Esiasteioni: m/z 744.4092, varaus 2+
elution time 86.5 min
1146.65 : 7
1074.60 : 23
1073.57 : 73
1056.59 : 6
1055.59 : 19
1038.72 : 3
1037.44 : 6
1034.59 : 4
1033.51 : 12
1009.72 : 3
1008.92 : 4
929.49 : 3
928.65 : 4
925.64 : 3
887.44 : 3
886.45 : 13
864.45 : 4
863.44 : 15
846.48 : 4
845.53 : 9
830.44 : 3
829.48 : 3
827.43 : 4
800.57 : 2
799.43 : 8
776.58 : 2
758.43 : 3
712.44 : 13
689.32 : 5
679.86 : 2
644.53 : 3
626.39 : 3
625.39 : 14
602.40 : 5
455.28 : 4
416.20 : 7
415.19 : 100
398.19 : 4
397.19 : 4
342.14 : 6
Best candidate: DLIIFSSSPIPGNK (prob. 99%)
Modifications: none
Elemental formula: C68H110N16O21
Matched intensity: 88%
Backbone bonds with an ion: 7 of 13
Organism: Mesomycoplasma hyopneumoniae
Order taken from the database: D1-I3, P9-I10, P11-K14
Marked peaks: 342.14 = b3; 397.19 = y4-H2O; 415.19 = y4; 416.20 = y4+i; 455.28 = b4; 602.40 = b5; 625.39 = y6; 626.39 = y6+i; 689.32 = b6; 712.44 = y7; 758.43 = b7-H2O; 799.43 = y8; 800.57 = y8+i; 845.53 = b8-H2O; 846.48 = b8-H2O+i; 863.44 = b8; 864.45 = b8+i; 886.45 = y9; 887.44 = y9+i; 1033.51 = y10; 1034.59 = y10+i; 1055.59 = b10-H2O; 1073.57 = b10; 1074.60 = b10+i; 1146.65 = y11

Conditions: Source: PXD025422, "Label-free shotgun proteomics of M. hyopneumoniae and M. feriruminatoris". The study's record names Mesomycoplasma hyopneumoniae 232 and Mycoplasma feriruminatoris. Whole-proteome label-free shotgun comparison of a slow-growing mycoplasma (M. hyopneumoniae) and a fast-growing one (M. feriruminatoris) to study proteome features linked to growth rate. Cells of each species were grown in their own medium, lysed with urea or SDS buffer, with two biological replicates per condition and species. Washed cell pellets lysed in urea or SDS (FASP) buffer, reduced, alkylated, digested with Lys-C then trypsin, C18 desalted; nanoLC C18 120 min gradient on LTQ-Orbitrap Velos Pro, positive DDA top-20 CID. Conditions of this sample: strain: 232; material: cells; medium: Hayflick medium without glucose with 0.5% sodium pyruvate; time: 48 h growth. The protease here was trypsin. Spectra were recorded on LTQ Orbitrap Velos using CID fragmentation. Fragments were measured at unit resolution, so match them within 0.5 m/z.